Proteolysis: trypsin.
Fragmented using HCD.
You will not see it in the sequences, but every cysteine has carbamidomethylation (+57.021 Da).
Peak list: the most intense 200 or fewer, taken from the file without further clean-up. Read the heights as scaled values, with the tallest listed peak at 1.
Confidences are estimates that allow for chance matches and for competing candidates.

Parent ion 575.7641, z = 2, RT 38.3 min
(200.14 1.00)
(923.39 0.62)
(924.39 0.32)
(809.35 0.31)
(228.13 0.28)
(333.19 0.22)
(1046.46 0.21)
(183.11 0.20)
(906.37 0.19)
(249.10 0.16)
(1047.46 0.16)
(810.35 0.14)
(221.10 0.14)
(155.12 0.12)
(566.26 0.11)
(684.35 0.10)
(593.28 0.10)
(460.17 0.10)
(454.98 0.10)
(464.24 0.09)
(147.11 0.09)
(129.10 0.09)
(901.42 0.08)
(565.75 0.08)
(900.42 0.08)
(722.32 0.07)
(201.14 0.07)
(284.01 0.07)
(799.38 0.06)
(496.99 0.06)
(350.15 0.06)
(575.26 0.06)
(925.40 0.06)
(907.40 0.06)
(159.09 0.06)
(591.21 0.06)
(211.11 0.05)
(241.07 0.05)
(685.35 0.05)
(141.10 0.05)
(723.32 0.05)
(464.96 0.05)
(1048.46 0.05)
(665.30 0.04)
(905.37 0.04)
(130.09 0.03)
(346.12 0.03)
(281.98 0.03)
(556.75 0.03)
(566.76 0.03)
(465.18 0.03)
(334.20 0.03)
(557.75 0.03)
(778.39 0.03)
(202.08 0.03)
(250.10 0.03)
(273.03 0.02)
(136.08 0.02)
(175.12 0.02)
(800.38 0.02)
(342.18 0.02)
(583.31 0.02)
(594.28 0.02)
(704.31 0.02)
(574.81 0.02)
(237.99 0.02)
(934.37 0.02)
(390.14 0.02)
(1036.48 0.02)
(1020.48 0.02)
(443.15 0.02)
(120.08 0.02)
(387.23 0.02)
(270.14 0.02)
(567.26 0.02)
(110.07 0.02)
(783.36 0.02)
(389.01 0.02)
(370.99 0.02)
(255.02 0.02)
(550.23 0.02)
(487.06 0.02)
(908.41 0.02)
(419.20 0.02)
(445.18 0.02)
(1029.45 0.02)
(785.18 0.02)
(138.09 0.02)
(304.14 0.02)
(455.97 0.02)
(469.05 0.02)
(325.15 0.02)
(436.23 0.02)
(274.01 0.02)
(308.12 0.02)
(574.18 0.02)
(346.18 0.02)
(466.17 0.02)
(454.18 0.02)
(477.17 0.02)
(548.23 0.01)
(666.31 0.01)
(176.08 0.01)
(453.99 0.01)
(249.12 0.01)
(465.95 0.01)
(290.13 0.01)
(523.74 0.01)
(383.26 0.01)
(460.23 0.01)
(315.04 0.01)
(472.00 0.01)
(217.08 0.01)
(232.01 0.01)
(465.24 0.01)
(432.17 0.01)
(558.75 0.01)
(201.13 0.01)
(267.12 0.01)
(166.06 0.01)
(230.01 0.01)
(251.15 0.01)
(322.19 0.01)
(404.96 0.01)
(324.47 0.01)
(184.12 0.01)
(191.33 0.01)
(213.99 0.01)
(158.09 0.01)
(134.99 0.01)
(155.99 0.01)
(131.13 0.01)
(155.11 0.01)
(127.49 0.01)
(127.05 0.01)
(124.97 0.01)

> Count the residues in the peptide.
The peptide is 9 residues long.

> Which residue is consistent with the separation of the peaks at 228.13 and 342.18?
With a residue mass of 114.04, asparagine (N) matches the gap of 114.05.

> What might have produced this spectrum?
NLNSEEMWK
Confidence in the match: confident, 99%
Alternative assignments: n/a

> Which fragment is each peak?
147.11 y1
333.19 y2
464.24 y3
593.28 y4
722.32 y5
809.35 y6
923.39 y7
1036.48 y8
228.13 b2
342.18 b3
129.10 y1-H2O
130.09 y1-NH3
704.31 y5-H2O
906.37 y7-NH3
211.11 b2-NH3
325.15 b3-NH3
200.14 a2
202.08 internal-NS
217.08 internal-SE
346.12 internal-SEE
460.17 internal-NSEE
477.17 internal-SEEM
159.09 immonium W
201.14 a2 isotope
334.20 y2 isotope
465.24 y3 isotope
594.28 y4 isotope
723.32 y5 isotope
810.35 y6 isotope
924.39 y7 isotope
925.40 y7 2nd isotope

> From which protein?
Sorting nexin-13 (SNX13, Q9Y5W8), residues 600 to 608.

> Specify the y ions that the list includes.
y1, y2, y3, y4, y5, y6, y7 and y8.

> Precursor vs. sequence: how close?
Computed m/z 575.7635, giving +1.0 ppm error.